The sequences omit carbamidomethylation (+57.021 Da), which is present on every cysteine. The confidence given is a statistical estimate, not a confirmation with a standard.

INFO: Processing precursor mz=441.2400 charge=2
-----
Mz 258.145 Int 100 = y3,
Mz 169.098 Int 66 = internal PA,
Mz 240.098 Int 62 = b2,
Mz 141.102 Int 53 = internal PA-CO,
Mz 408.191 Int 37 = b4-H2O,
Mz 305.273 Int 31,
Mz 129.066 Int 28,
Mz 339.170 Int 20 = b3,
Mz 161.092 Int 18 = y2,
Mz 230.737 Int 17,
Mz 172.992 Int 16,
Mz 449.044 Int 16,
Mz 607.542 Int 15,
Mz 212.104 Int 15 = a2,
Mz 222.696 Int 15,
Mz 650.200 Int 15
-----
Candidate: (pyro)-QQVSVVPAA 0.99
Formula: C39H64N10O13
Calculated monoisotopic mass: 880.4654 Da
Intensity explained: 71%
Precursor neutral mass: 880.465 Da
Residues whose order the peaks leave open: Q1-Q2, S4-V6

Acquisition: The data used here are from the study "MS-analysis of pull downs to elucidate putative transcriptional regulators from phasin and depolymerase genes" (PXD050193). The sample was obtained from Cupriavidus necator H16. Sample conditions: strain: Re2058/pCB113 (derived from H16); material: promoter pull-down eluate from crude protein extract; medium: mineral salts medium with canola oil and urea; treatment: promoter DNA pull-down. Peptides were produced with trypsin as the protease. The experiment used Q Exactive HF as its mass spectrometer. These are deconvoluted peaks, so an ion of higher charge, the precursor included, can appear at its 1+ m/z.